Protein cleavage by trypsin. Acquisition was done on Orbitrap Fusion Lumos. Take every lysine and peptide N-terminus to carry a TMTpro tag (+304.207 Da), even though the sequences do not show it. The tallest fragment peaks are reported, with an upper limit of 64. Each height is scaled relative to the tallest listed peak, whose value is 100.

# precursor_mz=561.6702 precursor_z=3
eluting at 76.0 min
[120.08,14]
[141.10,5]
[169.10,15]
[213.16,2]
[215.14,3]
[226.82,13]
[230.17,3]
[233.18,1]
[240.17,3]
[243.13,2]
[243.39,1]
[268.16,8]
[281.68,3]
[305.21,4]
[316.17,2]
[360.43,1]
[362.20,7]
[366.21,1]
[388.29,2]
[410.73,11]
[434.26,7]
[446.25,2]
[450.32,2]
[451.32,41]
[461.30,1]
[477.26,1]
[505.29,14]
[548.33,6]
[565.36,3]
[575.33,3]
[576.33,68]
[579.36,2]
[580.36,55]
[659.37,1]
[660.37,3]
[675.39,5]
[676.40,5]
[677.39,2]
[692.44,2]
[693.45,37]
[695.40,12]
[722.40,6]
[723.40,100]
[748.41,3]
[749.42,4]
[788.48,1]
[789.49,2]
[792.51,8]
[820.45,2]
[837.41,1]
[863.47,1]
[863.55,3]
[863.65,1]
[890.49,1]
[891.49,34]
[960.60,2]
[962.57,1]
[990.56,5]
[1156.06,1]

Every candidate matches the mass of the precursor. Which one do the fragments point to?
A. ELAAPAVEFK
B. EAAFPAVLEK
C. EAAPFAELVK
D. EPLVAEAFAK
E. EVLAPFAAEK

B - EAAFPAVLEK.

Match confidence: 99%
Annotated peaks: 120.08 (immonium F), 141.10 (PA-28 internal), 169.10 (PA internal), 213.16 (VL internal), 215.14 (LE-28 internal), 243.13 (LE internal), 268.16 (PAV internal), 281.68 (y_2-18^2), 305.21 (intact tag), 316.17 (AFP internal), 434.26 (b_1), 451.32 (y_1), 505.29 (b_2), 548.33 (a_3), 576.33 (b_3), 580.36 (y_2), 693.45 (y_3), 695.40 (a_4), 723.40 (b_4), 792.51 (y_4), 820.45 (b_5), 863.55 (y_5), 891.49 (b_6), 960.60 (y_6), 962.57 (a_7), 990.56 (b_7)